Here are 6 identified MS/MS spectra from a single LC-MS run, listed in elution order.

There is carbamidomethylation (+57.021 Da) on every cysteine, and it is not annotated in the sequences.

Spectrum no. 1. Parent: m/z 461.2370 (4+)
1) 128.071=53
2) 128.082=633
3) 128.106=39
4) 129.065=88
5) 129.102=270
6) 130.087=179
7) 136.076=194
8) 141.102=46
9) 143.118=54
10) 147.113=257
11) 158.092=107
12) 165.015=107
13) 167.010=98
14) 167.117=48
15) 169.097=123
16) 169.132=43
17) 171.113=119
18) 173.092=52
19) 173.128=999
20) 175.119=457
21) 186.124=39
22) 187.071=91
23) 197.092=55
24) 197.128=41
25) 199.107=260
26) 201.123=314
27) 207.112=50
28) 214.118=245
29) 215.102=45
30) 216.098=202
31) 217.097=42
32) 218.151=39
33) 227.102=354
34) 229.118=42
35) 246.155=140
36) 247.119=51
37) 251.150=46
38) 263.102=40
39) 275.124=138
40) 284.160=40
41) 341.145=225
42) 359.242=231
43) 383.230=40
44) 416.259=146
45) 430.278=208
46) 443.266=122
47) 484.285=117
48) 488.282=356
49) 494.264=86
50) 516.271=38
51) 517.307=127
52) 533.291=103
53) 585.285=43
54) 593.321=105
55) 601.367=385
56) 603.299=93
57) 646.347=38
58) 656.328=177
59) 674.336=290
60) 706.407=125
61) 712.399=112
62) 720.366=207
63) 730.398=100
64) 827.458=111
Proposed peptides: {"HHLGASAPENPEIEALR at M+1": "probable, 85%", "HHLGASAPEN(deam)PEIEALR": "outside chance, 10%"}
The 1 Da shift has two readings: isotope or deamidation.
Mods: none
Protein: Ras-related GTP-binding protein (RRAGC, H0YT84)
Peak labels, taking the likeliest candidate:
1) 128.071=53 "?"
2) 128.082=633 "?"
3) 128.106=39 "?"
4) 129.065=88 "?"
5) 129.102=270 "?"
6) 130.087=179 "?"
7) 136.076=194 "?"
8) 141.102=46 "?"
9) 143.118=54 "?"
10) 147.113=257 "?"
11) 158.092=107 "y1-17"
12) 165.015=107 "?"
13) 167.010=98 "?"
14) 167.117=48 "?"
15) 169.097=123 "?"
16) 169.132=43 "?"
17) 171.113=119 "?"
18) 173.092=52 "?"
19) 173.128=999 "?"
20) 175.119=457 "y1"
21) 186.124=39 "?"
22) 187.071=91 "?"
23) 197.092=55 "?"
24) 197.128=41 "?"
25) 199.107=260 "?"
26) 201.123=314 "?"
27) 207.112=50 "?"
28) 214.118=245 "b4-18(2+)"
29) 215.102=45 "?"
30) 216.098=202 "int GAS"
31) 217.097=42 "?"
32) 218.151=39 "?"
33) 227.102=354 "?"
34) 229.118=42 "?"
35) 246.155=140 "?"
36) 247.119=51 "?"
37) 251.150=46 "?"
38) 263.102=40 "?"
39) 275.124=138 "b2"
40) 284.160=40 "?"
41) 341.145=225 "int PEN"
42) 359.242=231 "y3"
43) 383.230=40 "?"
44) 416.259=146 "?"
45) 430.278=208 "?"
46) 443.266=122 "?"
47) 484.285=117 "?"
48) 488.282=356 "y4"
49) 494.264=86 "?"
50) 516.271=38 "b5"
51) 517.307=127 "?"
52) 533.291=103 "?"
53) 585.285=43 "b6-18"
54) 593.321=105 "?"
55) 601.367=385 "y5"
56) 603.299=93 "b6"
57) 646.347=38 "?"
58) 656.328=177 "b7-18"
59) 674.336=290 "b7"
60) 706.407=125 "?"
61) 712.399=112 "y6-18"
62) 720.366=207 "?"
63) 730.398=100 "y6"
64) 827.458=111 "y7"

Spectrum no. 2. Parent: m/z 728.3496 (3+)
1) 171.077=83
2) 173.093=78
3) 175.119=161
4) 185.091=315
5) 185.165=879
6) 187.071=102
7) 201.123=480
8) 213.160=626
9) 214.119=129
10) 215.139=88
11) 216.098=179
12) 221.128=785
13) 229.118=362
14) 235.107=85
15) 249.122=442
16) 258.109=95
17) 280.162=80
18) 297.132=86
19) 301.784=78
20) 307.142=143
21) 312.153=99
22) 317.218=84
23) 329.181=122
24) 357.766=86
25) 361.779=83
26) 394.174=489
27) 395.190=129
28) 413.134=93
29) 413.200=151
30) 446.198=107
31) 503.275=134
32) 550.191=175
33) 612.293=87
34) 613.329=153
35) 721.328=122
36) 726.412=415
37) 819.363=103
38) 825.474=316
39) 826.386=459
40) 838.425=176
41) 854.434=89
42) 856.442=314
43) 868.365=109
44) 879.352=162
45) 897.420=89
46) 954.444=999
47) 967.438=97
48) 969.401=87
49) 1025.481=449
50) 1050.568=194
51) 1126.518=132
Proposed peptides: {"KVVDGNLVVECTM(ox)NNVSCK at M+1": "probable, 90%"}
Mods: oxidation on M13
Protein: Fatty acid binding protein 4 (LOC100223994, H0ZN48)
Peak labels:
1) 171.077=83 "?"
2) 173.093=78 "?"
3) 175.119=161 "?"
4) 185.091=315 "?"
5) 185.165=879 "?"
6) 187.071=102 "?"
7) 201.123=480 "?"
8) 213.160=626 "?"
9) 214.119=129 "?"
10) 215.139=88 "?"
11) 216.098=179 "?"
12) 221.128=785 "?"
13) 229.118=362 "?"
14) 235.107=85 "?"
15) 249.122=442 "?"
16) 258.109=95 "?"
17) 280.162=80 "?"
18) 297.132=86 "?"
19) 301.784=78 "?"
20) 307.142=143 "y2"
21) 312.153=99 "?"
22) 317.218=84 "?"
23) 329.181=122 "?"
24) 357.766=86 "?"
25) 361.779=83 "?"
26) 394.174=489 "y3"
27) 395.190=129 "?"
28) 413.134=93 "?"
29) 413.200=151 "?"
30) 446.198=107 "?"
31) 503.275=134 "?"
32) 550.191=175 "?"
33) 612.293=87 "?"
34) 613.329=153 "b6"
35) 721.328=122 "y6"
36) 726.412=415 "b7"
37) 819.363=103 "?"
38) 825.474=316 "b8"
39) 826.386=459 "?"
40) 838.425=176 "?"
41) 854.434=89 "?"
42) 856.442=314 "?"
43) 868.365=109 "y7"
44) 879.352=162 "?"
45) 897.420=89 "?"
46) 954.444=999 "?"
47) 967.438=97 "?"
48) 969.401=87 "y8"
49) 1025.481=449 "?"
50) 1050.568=194 "?"
51) 1126.518=132 "?"

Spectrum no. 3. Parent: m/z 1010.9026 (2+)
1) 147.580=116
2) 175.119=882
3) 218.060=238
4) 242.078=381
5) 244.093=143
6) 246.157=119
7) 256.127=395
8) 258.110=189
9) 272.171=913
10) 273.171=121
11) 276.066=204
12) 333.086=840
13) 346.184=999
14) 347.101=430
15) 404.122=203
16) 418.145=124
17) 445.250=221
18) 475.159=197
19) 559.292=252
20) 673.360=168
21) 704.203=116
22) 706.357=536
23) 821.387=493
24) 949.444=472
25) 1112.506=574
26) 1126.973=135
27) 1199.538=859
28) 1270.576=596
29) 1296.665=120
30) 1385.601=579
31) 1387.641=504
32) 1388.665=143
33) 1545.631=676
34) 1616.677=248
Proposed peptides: {"GCDAACDASYQDFNVGNR at M+1": "secure, 99%"}
Mods: only the fixed ones
Protein: Prostate stem cell antigen (LOC100229977, H0ZR58)
Peak labels:
1) 147.580=116 "?"
2) 175.119=882 "y1"
3) 218.060=238 "b2"
4) 242.078=381 "?"
5) 244.093=143 "int QD"
6) 246.157=119 "?"
7) 256.127=395 "?"
8) 258.110=189 "int DAA"
9) 272.171=913 "?"
10) 273.171=121 "?"
11) 276.066=204 "int CD"
12) 333.086=840 "b3"
13) 346.184=999 "y3"
14) 347.101=430 "int CDA"
15) 404.122=203 "b4"
16) 418.145=124 "?"
17) 445.250=221 "y4"
18) 475.159=197 "b5"
19) 559.292=252 "y5"
20) 673.360=168 "?"
21) 704.203=116 "?"
22) 706.357=536 "y6"
23) 821.387=493 "y7"
24) 949.444=472 "y8"
25) 1112.506=574 "y9"
26) 1126.973=135 "?"
27) 1199.538=859 "y10"
28) 1270.576=596 "y11"
29) 1296.665=120 "?"
30) 1385.601=579 "y12"
31) 1387.641=504 "?"
32) 1388.665=143 "?"
33) 1545.631=676 "y13"
34) 1616.677=248 "y14"

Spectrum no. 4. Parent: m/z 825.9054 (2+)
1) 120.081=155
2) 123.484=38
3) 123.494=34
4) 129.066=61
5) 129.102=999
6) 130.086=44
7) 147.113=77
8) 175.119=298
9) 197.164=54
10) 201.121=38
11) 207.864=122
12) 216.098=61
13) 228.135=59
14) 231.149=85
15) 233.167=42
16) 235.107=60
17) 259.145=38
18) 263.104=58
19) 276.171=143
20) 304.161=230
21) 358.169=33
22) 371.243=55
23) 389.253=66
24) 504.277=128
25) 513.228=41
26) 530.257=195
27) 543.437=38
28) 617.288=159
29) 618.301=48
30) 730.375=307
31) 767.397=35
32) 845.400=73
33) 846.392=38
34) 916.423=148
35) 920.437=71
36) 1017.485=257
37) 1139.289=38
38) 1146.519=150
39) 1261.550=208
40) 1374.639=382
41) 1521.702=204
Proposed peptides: {"KFLDETADLSPEER at M+1": "secure, 99%"}
Mods: none
Peak labels:
1) 120.081=155 "Imm-F"
2) 123.484=38 "?"
3) 123.494=34 "?"
4) 129.066=61 "?"
5) 129.102=999 "?"
6) 130.086=44 "?"
7) 147.113=77 "?"
8) 175.119=298 "y1"
9) 197.164=54 "?"
10) 201.121=38 "int LS"
11) 207.864=122 "?"
12) 216.098=61 "?"
13) 228.135=59 "?"
14) 231.149=85 "?"
15) 233.167=42 "?"
16) 235.107=60 "?"
17) 259.145=38 "b2-17"
18) 263.104=58 "?"
19) 276.171=143 "b2"
20) 304.161=230 "y2"
21) 358.169=33 "?"
22) 371.243=55 "b3-18"
23) 389.253=66 "b3"
24) 504.277=128 "b4"
25) 513.228=41 "y4-17"
26) 530.257=195 "y4"
27) 543.437=38 "?"
28) 617.288=159 "y5"
29) 618.301=48 "?"
30) 730.375=307 "y6"
31) 767.397=35 "?"
32) 845.400=73 "y7"
33) 846.392=38 "?"
34) 916.423=148 "?"
35) 920.437=71 "b8"
36) 1017.485=257 "y9"
37) 1139.289=38 "?"
38) 1146.519=150 "y10"
39) 1261.550=208 "y11"
40) 1374.639=382 "y12"
41) 1521.702=204 "y13"

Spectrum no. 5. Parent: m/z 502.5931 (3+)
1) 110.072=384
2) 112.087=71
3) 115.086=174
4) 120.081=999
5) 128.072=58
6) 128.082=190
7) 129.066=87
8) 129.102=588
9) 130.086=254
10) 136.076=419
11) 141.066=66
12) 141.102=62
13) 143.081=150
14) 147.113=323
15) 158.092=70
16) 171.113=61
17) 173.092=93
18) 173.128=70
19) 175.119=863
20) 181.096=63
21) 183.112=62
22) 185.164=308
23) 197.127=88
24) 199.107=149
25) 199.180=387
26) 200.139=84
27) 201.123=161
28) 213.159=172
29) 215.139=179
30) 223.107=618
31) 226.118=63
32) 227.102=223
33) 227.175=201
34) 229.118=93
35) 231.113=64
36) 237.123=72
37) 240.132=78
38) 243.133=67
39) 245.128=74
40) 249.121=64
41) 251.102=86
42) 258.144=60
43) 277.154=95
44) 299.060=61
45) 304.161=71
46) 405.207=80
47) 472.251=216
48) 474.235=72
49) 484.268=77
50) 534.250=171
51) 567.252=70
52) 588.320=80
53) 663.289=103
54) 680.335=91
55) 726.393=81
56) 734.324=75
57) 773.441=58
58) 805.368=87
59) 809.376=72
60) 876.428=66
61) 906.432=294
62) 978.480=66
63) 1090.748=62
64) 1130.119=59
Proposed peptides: {"TPFQLIAAEETER at M+1": "secure, 99%"}
Mods: none
Protein: Maturin (EAF1, A0A674GDY4)
Peak labels:
1) 110.072=384 "?"
2) 112.087=71 "Imm-R-17"
3) 115.086=174 "?"
4) 120.081=999 "Imm-F"
5) 128.072=58 "?"
6) 128.082=190 "?"
7) 129.066=87 "?"
8) 129.102=588 "?"
9) 130.086=254 "?"
10) 136.076=419 "?"
11) 141.066=66 "?"
12) 141.102=62 "?"
13) 143.081=150 "?"
14) 147.113=323 "?"
15) 158.092=70 "y1-17"
16) 171.113=61 "a2"
17) 173.092=93 "?"
18) 173.128=70 "?"
19) 175.119=863 "y1"
20) 181.096=63 "b2-18"
21) 183.112=62 "?"
22) 185.164=308 "?"
23) 197.127=88 "?"
24) 199.107=149 "b2"
25) 199.180=387 "?"
26) 200.139=84 "?"
27) 201.123=161 "?"
28) 213.159=172 "?"
29) 215.139=179 "?"
30) 223.107=618 "?"
31) 226.118=63 "?"
32) 227.102=223 "?"
33) 227.175=201 "?"
34) 229.118=93 "?"
35) 231.113=64 "?"
36) 237.123=72 "?"
37) 240.132=78 "?"
38) 243.133=67 "?"
39) 245.128=74 "?"
40) 249.121=64 "?"
41) 251.102=86 "?"
42) 258.144=60 "?"
43) 277.154=95 "?"
44) 299.060=61 "?"
45) 304.161=71 "y2"
46) 405.207=80 "y3"
47) 472.251=216 "?"
48) 474.235=72 "b4"
49) 484.268=77 "?"
50) 534.250=171 "y4"
51) 567.252=70 "?"
52) 588.320=80 "?"
53) 663.289=103 "y5"
54) 680.335=91 "?"
55) 726.393=81 "?"
56) 734.324=75 "y6"
57) 773.441=58 "?"
58) 805.368=87 "y7"
59) 809.376=72 "?"
60) 876.428=66 "?"
61) 906.432=294 "?"
62) 978.480=66 "?"
63) 1090.748=62 "?"
64) 1130.119=59 "?"

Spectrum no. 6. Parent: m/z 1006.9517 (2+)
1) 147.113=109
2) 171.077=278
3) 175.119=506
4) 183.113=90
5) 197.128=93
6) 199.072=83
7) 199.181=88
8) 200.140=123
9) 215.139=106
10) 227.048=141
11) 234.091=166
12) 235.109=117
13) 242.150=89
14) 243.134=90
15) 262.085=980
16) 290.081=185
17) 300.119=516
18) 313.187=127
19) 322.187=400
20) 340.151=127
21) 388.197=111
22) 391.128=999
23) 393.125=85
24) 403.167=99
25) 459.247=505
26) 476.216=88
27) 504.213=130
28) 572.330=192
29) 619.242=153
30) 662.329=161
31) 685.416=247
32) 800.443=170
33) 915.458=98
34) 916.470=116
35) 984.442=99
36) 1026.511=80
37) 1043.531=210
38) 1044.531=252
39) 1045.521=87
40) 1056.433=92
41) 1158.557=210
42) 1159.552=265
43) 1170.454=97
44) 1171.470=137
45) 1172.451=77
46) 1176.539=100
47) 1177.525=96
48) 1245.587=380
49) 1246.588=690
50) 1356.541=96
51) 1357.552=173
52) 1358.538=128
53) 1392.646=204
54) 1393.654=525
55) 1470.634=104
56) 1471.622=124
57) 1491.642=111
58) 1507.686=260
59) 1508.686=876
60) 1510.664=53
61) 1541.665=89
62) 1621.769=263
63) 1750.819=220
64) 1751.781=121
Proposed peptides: {"TCEIDFSDQDDLLHFR at M+2": "secure, 99%"}
Mods: only the fixed ones
Peak labels:
1) 147.113=109 "?"
2) 171.077=278 "?"
3) 175.119=506 "y1"
4) 183.113=90 "?"
5) 197.128=93 "?"
6) 199.072=83 "?"
7) 199.181=88 "?"
8) 200.140=123 "?"
9) 215.139=106 "int EI-28"
10) 227.048=141 "?"
11) 234.091=166 "a2"
12) 235.109=117 "int FS"
13) 242.150=89 "?"
14) 243.134=90 "int EI"
15) 262.085=980 "b2"
16) 290.081=185 "int CE"
17) 300.119=516 "?"
18) 313.187=127 "?"
19) 322.187=400 "y2"
20) 340.151=127 "?"
21) 388.197=111 "?"
22) 391.128=999 "b3"
23) 393.125=85 "?"
24) 403.167=99 "int CEI"
25) 459.247=505 "y3"
26) 476.216=88 "a4"
27) 504.213=130 "b4"
28) 572.330=192 "y4"
29) 619.242=153 "b5"
30) 662.329=161 "?"
31) 685.416=247 "y5"
32) 800.443=170 "y6"
33) 915.458=98 "y7"
34) 916.470=116 "?"
35) 984.442=99 "?"
36) 1026.511=80 "y8-17"
37) 1043.531=210 "y8"
38) 1044.531=252 "y8 iso1"
39) 1045.521=87 "?"
40) 1056.433=92 "?"
41) 1158.557=210 "y9"
42) 1159.552=265 "y9 iso1"
43) 1170.454=97 "?"
44) 1171.470=137 "?"
45) 1172.451=77 "?"
46) 1176.539=100 "?"
47) 1177.525=96 "?"
48) 1245.587=380 "y10"
49) 1246.588=690 "y10 iso1"
50) 1356.541=96 "?"
51) 1357.552=173 "?"
52) 1358.538=128 "?"
53) 1392.646=204 "y11"
54) 1393.654=525 "y11 iso1"
55) 1470.634=104 "?"
56) 1471.622=124 "?"
57) 1491.642=111 "?"
58) 1507.686=260 "y12"
59) 1508.686=876 "y12 iso1"
60) 1510.664=53 "?"
61) 1541.665=89 "?"
62) 1621.769=263 "?"
63) 1750.819=220 "?"
64) 1751.781=121 "?"

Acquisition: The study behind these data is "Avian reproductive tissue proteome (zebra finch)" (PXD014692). The origin of the sample is Taeniopygia guttata. Gonads dounced in RIPA buffer, 150 µg protein run on NuPAGE gel, 4 molecular-weight fractions per sample, in-gel trypsin digestion, StageTip desalting; EASY-nLC 1200 C18 215-min gradient, Q Exactive HF Top20 DDA, MaxQuant LFQ. The sample: run type: fraction series; extract: RIPA buffer protein extract, SDS-PAGE in-gel tryptic digest. The peptides come from proteins digested with trypsin. Peptide fragmentation: HCD.